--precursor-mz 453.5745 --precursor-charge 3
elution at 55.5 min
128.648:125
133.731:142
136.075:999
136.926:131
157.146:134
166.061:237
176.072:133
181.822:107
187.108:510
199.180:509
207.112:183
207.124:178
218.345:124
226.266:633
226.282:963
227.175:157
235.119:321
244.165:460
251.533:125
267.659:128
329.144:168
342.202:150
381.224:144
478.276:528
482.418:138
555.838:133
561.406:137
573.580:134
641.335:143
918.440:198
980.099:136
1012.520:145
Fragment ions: 136.075 [imm. Y] | 199.180 [a2] | 227.175 [b2] | 244.165 [y2] | 329.144 [internal DVN] | 342.202 [b3] | 381.224 [y3] | 478.276 [y4] | 641.335 [y5] | 918.440 [y7]
Call: IIDVNYYPHPK
Est. probability: 0.99
Chemical formula: C65H95N15O17; Calculated mass: 1357.7030 Da; Precursor mass error: -1.0 ppm; Bonds covered: 7 of 10; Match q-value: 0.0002; Observed mass: 1357.702 Da; Residues the ladder does not order: N5-Y6, P10-K11

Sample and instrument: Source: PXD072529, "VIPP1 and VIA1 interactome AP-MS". The study's record names Synechocystis sp. PCC 6803 and Chlamydomonas reinhardtii. Recorded for this sample: extract: co-immunoprecipitation eluate, in-gel trypsin digest. Enzyme: trypsin. Peptides were fragmented with HCD.